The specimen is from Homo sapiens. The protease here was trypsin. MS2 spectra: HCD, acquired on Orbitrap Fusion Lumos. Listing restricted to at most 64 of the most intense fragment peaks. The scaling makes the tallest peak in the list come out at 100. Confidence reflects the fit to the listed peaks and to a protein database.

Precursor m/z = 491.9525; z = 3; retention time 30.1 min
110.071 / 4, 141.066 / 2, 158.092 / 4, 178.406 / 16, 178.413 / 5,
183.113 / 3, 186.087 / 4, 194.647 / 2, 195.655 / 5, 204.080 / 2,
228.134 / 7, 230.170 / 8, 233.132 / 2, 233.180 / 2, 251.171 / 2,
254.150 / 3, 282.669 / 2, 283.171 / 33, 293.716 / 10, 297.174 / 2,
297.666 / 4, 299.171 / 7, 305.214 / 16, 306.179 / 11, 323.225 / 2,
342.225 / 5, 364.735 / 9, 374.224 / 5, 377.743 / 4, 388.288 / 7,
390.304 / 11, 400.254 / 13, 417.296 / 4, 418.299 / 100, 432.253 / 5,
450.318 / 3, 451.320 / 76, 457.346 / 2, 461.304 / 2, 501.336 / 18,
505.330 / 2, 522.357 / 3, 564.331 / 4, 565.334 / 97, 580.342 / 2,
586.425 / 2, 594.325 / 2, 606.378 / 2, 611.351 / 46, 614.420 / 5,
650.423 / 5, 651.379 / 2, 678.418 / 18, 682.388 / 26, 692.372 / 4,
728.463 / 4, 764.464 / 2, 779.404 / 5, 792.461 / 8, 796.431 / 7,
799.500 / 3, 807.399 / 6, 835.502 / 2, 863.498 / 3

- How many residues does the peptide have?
  7 residues long.

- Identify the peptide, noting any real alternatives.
  [+304.2071]-IM[+15.9949]INAC[+57.0215]K[+304.2071] (confidence 0.99)

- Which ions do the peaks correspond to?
  158.092,int(NA-28)
186.087,int(NA)
228.134,int(IN)
297.666,y2-17^2
299.171,int(INA)
305.214,tag ion
306.179,y2^2
390.304,a1
418.299,b1
451.320,y1
501.336,b2-64
565.334,b2
594.325,y2-17
611.351,y2
614.420,b3-64
650.423,a3
678.418,b3
682.388,y3
728.463,b4-64
764.464,a4
779.404,y4-17
792.461,b4
796.431,y4
799.500,b5-64
835.502,a5
863.498,b5

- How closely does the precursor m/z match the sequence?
  m/z calculated: 491.9520. Resulting error: +1.1 ppm.

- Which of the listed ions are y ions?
  y1, y2, y3 and y4.